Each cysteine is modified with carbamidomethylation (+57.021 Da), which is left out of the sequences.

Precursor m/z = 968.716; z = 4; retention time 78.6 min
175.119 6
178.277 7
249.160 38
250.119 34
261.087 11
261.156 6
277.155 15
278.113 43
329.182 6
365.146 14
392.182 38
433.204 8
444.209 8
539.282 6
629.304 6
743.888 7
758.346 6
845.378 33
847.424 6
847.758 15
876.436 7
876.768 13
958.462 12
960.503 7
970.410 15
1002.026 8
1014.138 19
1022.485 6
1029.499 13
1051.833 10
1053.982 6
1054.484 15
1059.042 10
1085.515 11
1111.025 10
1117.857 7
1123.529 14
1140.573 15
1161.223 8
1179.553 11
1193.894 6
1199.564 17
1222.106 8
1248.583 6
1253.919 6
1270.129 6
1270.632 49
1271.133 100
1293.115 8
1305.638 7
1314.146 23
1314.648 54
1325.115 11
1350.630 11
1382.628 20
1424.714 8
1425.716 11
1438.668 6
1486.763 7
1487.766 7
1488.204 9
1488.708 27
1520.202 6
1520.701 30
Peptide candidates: {"IYDLNTIYIDYQHLSMREN[Deamidated]GALAM[Oxidation]AISEQYYR": 0.80}
Assignments: y1 (175.119) | y4 (629.304) | y5 (758.346) | y6 (845.378) | y7 (958.462) | y8 (1029.499) | y13 (1488.708) | y18++ (1053.982) | y24++ (1438.668) | y25++ (1520.202) | b2 (277.155) | b3 (392.182) | y13-CH4SO (1424.714) | y25-CH4SO++ (1488.204) | a2 (249.160) | int. LNT (329.182) | int. DLNT (444.209) | y18++ isotope (1054.484) | y13-CH4SO isotope (1425.716)

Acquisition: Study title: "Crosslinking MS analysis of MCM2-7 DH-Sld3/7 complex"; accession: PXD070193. Source species: Saccharomyces cerevisiae. Digestion was done with trypsin. The mass spectrometer was Orbitrap Fusion Lumos.